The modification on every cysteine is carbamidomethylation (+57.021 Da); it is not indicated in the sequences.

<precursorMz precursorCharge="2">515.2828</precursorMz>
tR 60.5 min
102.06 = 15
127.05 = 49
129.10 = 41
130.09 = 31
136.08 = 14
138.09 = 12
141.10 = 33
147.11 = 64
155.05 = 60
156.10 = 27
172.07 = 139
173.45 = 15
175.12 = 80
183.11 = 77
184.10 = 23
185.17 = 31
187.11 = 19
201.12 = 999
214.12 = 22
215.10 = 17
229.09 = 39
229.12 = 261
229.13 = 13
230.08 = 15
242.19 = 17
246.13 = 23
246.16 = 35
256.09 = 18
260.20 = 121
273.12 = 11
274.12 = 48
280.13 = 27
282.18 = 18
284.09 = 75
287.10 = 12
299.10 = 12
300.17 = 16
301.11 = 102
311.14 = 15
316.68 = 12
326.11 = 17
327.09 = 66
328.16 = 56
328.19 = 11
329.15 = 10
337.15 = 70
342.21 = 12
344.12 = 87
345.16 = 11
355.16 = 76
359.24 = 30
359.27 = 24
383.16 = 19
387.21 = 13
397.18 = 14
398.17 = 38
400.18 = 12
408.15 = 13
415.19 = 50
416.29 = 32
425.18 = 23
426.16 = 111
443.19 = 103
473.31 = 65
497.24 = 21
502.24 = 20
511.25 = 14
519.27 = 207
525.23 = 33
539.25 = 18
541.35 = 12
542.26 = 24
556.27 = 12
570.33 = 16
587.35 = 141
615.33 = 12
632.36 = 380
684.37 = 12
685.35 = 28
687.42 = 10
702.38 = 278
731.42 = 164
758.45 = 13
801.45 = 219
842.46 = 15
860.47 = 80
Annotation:
* 147.11 = y1
* 260.20 = y2
* 359.27 = y3
* 416.29 = y4
* 473.31 = y5
* 587.35 = y6
* 702.38 = y7
* 801.45 = y8
* 229.12 = b2
* 328.19 = b3
* 129.10 = y1-H2O
* 130.09 = y1-NH3
* 242.19 = y2-H2O
* 570.33 = y6-NH3
* 684.37 = y7-H2O
* 685.35 = y7-NH3
* 539.25 = b5-H2O
* 201.12 = a2
* 187.11 = int. VD-CO
* 214.12 = int. GGV
* 215.10 = int. VD
* 229.09 = int. NGG
* 230.08 = int. DN
* 287.10 = int. DNG
* 328.16 = int. NGGV
* 329.15 = int. VDN
* 344.12 = int. DNGG
Interpretation: DLVDNGGVIK
Probability: 99%
Modifications: none
Calculated mass: 1028.5502 Da
Precursor mass error: +0.8 ppm
Matched intensity: 50%
Species: Fusobacterium nucleatum
Stretches of unproven order: D1-L2
Probable second peptide in the scan: GNEVICIAR (2+, m/z 516.27): b2 172.07, y1 175.12, y2 246.16, b3 301.11, y3 359.24, b4 400.18, y4 519.27, y5 632.36, y6 731.42, y7 860.47

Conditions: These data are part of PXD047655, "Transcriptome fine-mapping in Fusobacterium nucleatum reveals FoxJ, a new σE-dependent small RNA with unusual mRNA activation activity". The analysed material came from Fusobacterium nucleatum subsp. nucleatum ATCC 23726. Sample conditions: strain: ATCC 23726; material: cells; genome: NZ_CP028109.1. The digestion used trypsin. MS2 spectra: HCD, acquired on Orbitrap Fusion.